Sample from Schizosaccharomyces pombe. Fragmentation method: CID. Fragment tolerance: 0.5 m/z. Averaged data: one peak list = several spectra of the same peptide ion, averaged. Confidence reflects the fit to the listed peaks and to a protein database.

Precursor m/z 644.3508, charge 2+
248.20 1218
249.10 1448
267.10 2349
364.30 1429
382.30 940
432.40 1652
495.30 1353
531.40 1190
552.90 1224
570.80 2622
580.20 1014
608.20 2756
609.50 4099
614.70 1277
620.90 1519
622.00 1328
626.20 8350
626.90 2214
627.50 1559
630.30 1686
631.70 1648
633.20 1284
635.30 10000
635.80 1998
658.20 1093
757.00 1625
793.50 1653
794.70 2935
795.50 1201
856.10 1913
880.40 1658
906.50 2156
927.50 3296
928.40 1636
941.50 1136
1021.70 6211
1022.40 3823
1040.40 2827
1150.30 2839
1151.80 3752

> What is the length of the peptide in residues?
11 residues.

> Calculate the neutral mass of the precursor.
M = (m/z − 1.00728) × 2 = 1286.687 Da.

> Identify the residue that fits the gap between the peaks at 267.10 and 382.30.
For a gap of 115.20, the match is aspartate (D), with residue mass 115.03.

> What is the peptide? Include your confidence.
HEDLYVVAITK, probability 0.99

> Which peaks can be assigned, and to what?
248.20 y2, 249.10 b2-H2O, 267.10 b2, 382.30 b3, 432.40 y4, 495.30 b4, 531.40 y5, 630.30 y6, 635.30 prec-H2O²⁺, 658.20 b5, 793.50 y7, 906.50 y8, 927.50 b8, 928.40 b8 M+1, 1021.70 y9, 1022.40 b9-H2O, 1040.40 b9

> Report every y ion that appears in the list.
y2, y4, y5, y6, y7, y8 and y9.